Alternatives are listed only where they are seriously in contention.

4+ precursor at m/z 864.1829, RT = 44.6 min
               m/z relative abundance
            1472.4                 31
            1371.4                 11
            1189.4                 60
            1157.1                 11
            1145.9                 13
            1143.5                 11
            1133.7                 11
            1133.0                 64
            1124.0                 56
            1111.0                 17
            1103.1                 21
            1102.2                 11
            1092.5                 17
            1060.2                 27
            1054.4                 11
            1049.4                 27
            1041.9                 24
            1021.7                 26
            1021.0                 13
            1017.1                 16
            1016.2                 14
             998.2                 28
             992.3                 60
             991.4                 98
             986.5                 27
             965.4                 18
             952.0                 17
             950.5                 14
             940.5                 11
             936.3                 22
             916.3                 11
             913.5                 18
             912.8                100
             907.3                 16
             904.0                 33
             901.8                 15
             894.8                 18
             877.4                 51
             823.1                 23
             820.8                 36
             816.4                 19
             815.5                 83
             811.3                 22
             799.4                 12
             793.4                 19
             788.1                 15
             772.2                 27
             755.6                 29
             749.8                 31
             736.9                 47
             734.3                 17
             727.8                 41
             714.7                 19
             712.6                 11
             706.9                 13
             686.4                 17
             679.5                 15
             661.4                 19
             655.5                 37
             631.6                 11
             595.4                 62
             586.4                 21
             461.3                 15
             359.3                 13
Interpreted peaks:
461.3,y4
595.4,y12^2
686.4,b11^2
734.3,y7
736.9,b12^2
815.5,y16^2
820.8,b14^2
877.4,b15^2
904.0,b16-H2O^2
907.3,y18^2
912.8,b16^2
940.5,b7
950.5,y9
991.4,y20^2
1041.9,y21^2
1092.5,y11
1103.1,y31^3
1124.0,b20-H2O^2
1133.0,b20^2
1189.4,y12
1371.4,b11
1472.4,b12
Candidate: FFNEVFRDSTQTPAIAPQSQPAATDSSVSVQK, 90%
Theoretical neutral mass: 3452.6848 Da | Share of listed intensity explained: 51% | Observed mass: 3452.702 Da

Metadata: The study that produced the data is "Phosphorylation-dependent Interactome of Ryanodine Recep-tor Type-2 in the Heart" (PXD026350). Sample: Mus musculus. Recorded for this sample: material: heart ventricle lysate. The digesting enzyme was trypsin. How were the spectra acquired? On LTQ Orbitrap Discovery, using CID. Low-resolution MS/MS; allow 0.5 m/z on fragment masses.